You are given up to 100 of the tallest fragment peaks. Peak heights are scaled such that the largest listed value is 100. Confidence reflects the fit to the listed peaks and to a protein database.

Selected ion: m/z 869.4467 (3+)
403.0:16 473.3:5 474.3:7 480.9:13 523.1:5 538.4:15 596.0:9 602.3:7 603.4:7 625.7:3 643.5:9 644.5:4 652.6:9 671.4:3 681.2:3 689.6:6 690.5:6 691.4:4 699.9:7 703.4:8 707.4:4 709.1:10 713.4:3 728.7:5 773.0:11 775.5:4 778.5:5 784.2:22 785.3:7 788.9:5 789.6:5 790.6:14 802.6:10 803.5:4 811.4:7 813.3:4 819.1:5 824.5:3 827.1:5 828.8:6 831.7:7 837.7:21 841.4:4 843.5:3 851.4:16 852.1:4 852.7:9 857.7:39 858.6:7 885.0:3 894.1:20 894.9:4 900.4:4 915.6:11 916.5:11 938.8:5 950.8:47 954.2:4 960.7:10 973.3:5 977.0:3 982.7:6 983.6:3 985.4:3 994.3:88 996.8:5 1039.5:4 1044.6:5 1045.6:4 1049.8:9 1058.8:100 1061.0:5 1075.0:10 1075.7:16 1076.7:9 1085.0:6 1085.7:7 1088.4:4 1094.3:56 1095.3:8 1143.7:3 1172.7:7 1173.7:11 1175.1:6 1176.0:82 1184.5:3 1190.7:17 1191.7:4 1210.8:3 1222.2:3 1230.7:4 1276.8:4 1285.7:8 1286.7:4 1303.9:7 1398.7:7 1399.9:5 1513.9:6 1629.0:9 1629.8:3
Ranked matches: {"QQYAESLLEQLIDDGLSGEELKK": "99%"}
Calculated mass: 2605.3123 Da
Precursor error: +2.3 ppm
Share of listed intensity explained: 61%
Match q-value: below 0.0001
Protein match: Uncharacterized protein (NWMN_2002, A0A0H3K9L8)
Location: 126-148
Ion assignments: b4-NH3 at 474.3, y9++ at 480.9, y10++ at 538.4, y11++ at 596.0, b5-NH3 at 603.4, b11-H2O++ or y12-H2O++ at 643.5, y12++ or b11++ at 652.6, y6 at 703.4, b6 at 707.4, y13++ or b12++ at 709.1, y14++ at 773.0, y21+++ at 784.2, y7 at 790.6, y15++ at 837.7, b15++ at 852.7, y16++ at 894.1, b8-H2O at 915.6, y17++ at 950.8, y9 at 960.7, y18++ at 994.3, b9-H2O at 1044.6, y19-H2O++ at 1049.8, y19++ at 1058.8, y10 at 1075.7, y10 13C at 1076.7, y20++ at 1094.3, y11-NH3 or b10-NH3 at 1173.7, y21++ at 1176.0, y11 or b10 at 1190.7, b11-H2O or y12-H2O at 1285.7

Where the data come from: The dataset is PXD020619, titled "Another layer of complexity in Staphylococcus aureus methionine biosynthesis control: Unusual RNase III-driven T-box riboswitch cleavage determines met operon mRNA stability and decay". Sampled organism(s): Staphylococcus aureus subsp. aureus str. Newman. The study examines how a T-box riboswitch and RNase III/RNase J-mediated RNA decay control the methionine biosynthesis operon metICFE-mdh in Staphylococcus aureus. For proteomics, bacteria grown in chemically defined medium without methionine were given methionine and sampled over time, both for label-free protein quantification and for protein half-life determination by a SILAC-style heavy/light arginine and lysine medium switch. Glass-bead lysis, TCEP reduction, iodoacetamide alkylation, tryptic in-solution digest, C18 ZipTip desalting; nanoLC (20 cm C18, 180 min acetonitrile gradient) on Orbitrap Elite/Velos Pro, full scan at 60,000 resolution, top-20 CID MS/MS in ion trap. The enzyme used for digestion was trypsin. Fragmentation by CID. Fragment masses are of low resolution, good to about 0.5 m/z.